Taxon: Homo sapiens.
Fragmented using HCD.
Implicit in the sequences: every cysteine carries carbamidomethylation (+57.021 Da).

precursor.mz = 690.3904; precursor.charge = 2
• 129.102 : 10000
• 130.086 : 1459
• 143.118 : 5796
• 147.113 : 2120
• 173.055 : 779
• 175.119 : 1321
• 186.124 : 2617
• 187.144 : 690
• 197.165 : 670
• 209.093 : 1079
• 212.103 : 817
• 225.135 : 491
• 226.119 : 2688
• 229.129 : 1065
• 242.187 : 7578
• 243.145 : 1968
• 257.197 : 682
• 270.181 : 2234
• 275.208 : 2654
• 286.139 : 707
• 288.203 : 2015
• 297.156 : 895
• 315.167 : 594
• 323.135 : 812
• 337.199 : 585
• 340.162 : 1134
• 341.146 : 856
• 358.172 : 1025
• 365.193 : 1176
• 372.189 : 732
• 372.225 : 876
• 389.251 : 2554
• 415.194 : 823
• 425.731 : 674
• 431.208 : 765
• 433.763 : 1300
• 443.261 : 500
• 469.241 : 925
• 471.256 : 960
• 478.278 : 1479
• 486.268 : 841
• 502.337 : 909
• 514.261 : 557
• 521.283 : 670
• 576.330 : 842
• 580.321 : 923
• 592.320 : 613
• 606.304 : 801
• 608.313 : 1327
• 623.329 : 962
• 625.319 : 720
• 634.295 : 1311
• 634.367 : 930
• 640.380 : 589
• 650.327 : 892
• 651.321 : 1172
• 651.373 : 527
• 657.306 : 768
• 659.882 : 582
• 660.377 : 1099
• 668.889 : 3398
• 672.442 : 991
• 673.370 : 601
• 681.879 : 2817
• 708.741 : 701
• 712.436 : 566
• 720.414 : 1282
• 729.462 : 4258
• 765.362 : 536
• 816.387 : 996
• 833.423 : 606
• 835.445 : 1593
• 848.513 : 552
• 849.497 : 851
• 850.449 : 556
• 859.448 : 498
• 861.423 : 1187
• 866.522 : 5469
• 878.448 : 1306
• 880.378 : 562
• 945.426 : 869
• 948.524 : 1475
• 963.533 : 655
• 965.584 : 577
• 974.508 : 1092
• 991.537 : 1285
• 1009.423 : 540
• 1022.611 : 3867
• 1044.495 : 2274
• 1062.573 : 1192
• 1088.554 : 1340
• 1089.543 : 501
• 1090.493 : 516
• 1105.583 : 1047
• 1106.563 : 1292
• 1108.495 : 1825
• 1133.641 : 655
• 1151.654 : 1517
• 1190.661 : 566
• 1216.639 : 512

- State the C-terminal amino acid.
  K (lysine).

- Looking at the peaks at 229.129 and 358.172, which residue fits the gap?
  The step is 129.043; glutamate (E) has residue mass 129.043 and matches it.

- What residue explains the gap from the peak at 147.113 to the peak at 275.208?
  It works out to 128.095, which fits lysine (K) (residue mass 128.095).

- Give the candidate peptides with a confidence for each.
  (+43.01)-GKEGVHGGLINKK [99%]

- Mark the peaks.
  129.10 (y1-H2O) | 866.52 (y8) | 729.46 (y7) | 1022.61 (y10) | 681.88 (precursor-NH3^2) | 275.21 (y2) | 389.25 (y3) | 147.11 (y1) | 1151.65 (y11) | 130.09 (y1-NH3) | 1088.55 (b11-NH3) | 634.30 (b6-NH3) | 878.45 (b9) | 433.76 (y8^2) | 991.54 (b10) | 861.42 (b9-NH3) | 365.19 (HGGL internal) | 651.32 (b6) | 340.16 (b3-H2O) | 974.51 (b10-NH3) | 229.13 (b2) | 1105.58 (b11) | 358.17 (b3) | 672.44 (y6) | 623.33 (a6) | 502.34 (y4) | 297.16 (KEG-H2O internal) | 372.23 (y3-NH3) | 341.15 (b3-NH3) | 849.50 (y8-NH3) | 576.33 (y11^2) | 486.27 (a5) | 415.19 (b4) | 212.10 (b2-NH3) | 286.14 (EGV internal) | 257.20 (y2-H2O) | 963.53 (a10) | 1133.64 (y11-H2O) | 315.17 (KEG internal) | 640.38 (y12^2) | 965.58 (y9) | 712.44 (y7-NH3) | 514.26 (b5) | 850.45 (a9) | 765.36 (b8) | 1216.64 (b12-NH3)